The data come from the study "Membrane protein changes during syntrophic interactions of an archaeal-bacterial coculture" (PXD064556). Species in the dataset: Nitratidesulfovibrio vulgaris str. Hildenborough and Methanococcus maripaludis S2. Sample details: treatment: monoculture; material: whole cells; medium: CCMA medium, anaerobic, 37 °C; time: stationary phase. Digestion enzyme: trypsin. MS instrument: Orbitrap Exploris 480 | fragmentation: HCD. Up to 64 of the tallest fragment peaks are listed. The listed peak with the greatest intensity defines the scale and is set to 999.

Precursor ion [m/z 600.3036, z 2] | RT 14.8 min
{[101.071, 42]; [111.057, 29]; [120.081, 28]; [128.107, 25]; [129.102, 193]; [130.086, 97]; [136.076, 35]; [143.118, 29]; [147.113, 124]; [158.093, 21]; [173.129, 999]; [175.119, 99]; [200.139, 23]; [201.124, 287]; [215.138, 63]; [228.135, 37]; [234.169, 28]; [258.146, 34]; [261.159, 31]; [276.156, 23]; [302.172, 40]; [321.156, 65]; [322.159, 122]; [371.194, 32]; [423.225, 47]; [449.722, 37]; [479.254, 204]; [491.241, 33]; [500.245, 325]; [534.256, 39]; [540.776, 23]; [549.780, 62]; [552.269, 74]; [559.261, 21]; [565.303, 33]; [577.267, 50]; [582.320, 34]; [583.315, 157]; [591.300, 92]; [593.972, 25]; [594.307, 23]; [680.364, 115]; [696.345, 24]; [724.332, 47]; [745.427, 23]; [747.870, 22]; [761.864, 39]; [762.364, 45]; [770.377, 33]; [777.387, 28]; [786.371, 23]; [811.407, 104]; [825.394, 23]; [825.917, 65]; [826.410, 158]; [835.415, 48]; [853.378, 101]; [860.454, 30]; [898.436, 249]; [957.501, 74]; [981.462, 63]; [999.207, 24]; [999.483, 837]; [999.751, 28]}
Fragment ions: y(1) +K 147.113 | y(2) +E 276.156 | y(3) +F 423.225 | y(4) +E 552.269 | y(5) +K 680.364 | y(6) +M 811.407 | y(7) +S 898.436 | y(7)²⁺ 449.722 | y(8) +T 999.483 | y(8)²⁺ 500.245 | y(9)²⁺ +V 549.780 | b(2) +TV 201.124 | b(3) +T 302.172 | b(7) 777.387 | y(1)-H2O 129.102 | y(1)-NH3 130.086 | y(2)-H2O 258.146 | y(4)-H2O 534.256 | y(8)-H2O²⁺ 491.241 | y(9)-H2O²⁺ 540.776 | b(4)-H2O 371.194 | a(2) 173.129 | prec-H2O²⁺ 591.300 | F immonium 120.081
Shortlist:
1. TVTSMKEFEK: 0.99
Modifications: none
Elemental formula: C52H86N12O18S
Calculated mass: 1198.5904 Da
Error: +1.9 ppm
Share of listed intensity explained: 65%
Bond coverage: 9 of 9
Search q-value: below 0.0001